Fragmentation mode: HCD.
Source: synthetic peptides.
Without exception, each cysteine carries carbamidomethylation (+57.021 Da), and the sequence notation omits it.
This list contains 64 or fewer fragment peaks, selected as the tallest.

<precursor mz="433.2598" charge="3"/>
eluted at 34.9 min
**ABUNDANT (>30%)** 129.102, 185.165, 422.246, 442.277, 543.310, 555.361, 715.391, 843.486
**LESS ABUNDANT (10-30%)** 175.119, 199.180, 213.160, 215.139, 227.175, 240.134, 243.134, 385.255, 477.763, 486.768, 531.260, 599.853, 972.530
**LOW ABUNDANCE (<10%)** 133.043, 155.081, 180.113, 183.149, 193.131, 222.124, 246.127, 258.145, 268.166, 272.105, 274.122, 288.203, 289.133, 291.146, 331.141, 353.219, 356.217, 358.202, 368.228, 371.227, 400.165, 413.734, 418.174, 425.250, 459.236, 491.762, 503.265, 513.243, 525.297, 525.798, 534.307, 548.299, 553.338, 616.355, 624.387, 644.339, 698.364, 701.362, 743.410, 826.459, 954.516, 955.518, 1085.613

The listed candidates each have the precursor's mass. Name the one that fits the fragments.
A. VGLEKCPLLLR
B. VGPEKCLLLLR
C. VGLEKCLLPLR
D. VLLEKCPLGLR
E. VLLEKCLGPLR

E, which is VLLEKCLGPLR. Matching the b and y ions to the spectrum gives 3 for A, 3 for B, 5 for C, 14 for D and 17 for E.

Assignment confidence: 99%
Fragment assignments: 133.043 immonium C(cam), 155.081 int GP, 175.119 y1, 185.165 a2, 193.131 y3++, 199.180 int LL-CO, 213.160 b2, 215.139 int LE-CO, 227.175 int LL, 240.134 int EK-H2O, 243.134 int LE, 246.127 int CL-CO, 258.145 int EK, 268.166 int LGP, 274.122 int CL, 288.203 y2, 289.133 int KC, 331.141 int CLG, 353.219 int LEK-H2O, 356.217 int LLE, 358.202 y6++, 368.228 y3-NH3, 371.227 int LEK, 385.255 y3, 400.165 int EKC-H2O, 413.734 y7-NH3++, 418.174 int EKC, 422.246 y7++, 425.250 y4-NH3, 442.277 y4, 459.236 int KCLG, 477.763 y8-H2O++, 486.768 y8++, 531.260 int LEKC, 534.307 y9-H2O++, 543.310 y9++, 555.361 y5, 599.853 y10++, 698.364 y6-NH3, 715.391 y6, 743.410 b6, 826.459 y7-NH3, 843.486 y7, 954.516 y8-H2O, 972.530 y8, 1085.613 y9